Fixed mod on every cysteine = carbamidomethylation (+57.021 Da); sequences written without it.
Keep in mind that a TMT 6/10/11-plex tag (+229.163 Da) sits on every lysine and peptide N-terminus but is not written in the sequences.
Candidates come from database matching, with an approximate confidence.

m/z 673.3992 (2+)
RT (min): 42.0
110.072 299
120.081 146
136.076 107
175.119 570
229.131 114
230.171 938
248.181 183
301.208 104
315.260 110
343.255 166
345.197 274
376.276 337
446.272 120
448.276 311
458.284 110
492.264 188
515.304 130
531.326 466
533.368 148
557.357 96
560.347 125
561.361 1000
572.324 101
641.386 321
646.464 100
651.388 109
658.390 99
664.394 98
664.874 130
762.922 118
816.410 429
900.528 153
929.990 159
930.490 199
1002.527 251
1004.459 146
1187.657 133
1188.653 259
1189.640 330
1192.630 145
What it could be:
* DLVTLEVTAR | very strong, 99%
Modified residues: only the fixed ones
Bond coverage: 6 of 9
Source protein: Protein-glucosylgalactosylhydroxylysine glucosidase (Pgghg, A6HXL9)
Location: 640-649
Precursor neutral mass: 1344.784 Da
Assigned peaks: y1 = 175.119, y2-17 = 229.131, intact tag = 230.171, b1 = 345.197, y4 = 446.272, b2 = 458.284, b3 = 557.357, b4 = 658.390, parent-18(2+) = 664.394, parent-17(2+) = 664.874, b6 = 900.528

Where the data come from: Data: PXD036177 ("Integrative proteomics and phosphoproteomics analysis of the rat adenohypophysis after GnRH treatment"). The origin of the sample is Rattus norvegicus. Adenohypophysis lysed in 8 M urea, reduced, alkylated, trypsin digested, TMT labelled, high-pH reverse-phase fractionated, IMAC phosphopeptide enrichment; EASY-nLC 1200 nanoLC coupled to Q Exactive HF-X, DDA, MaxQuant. The sample: material: adenohypophysis; multiplexed conditions: negative control and GnRH (gonadorelin) treated. Protein digestion was performed with trypsin. Note that fragmentation was by HCD.